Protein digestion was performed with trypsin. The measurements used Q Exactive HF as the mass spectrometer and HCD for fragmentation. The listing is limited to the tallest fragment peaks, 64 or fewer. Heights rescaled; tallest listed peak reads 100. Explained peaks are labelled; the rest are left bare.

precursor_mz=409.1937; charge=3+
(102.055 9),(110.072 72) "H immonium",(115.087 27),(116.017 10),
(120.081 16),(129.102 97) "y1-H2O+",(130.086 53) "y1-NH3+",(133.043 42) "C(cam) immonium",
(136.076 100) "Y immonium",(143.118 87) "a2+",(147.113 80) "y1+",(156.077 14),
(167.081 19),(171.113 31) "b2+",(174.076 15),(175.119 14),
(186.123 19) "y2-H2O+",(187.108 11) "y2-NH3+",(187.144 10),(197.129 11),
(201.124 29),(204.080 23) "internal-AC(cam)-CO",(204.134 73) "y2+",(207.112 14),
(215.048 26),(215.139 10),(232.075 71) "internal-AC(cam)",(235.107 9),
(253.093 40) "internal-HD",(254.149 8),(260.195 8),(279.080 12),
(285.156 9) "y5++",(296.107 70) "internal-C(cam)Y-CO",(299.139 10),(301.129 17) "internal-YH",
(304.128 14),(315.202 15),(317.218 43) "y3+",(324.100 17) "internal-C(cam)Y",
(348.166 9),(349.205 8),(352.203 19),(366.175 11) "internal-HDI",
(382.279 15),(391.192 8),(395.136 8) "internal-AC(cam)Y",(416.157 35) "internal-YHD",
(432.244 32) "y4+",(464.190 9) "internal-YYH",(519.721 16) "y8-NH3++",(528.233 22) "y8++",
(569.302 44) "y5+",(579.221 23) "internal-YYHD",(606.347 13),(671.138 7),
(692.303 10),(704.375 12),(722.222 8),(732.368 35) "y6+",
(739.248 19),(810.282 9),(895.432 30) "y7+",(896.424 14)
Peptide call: VAC(cam)YYHDIGK - 99%
Molecular formula: C55H80N14O16S; Theoretical neutral mass: 1224.5597 Da; Explained intensity: 73%; Bonds covered: 8 of 9; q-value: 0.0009; Order not fixed by the main ion series: V1-A2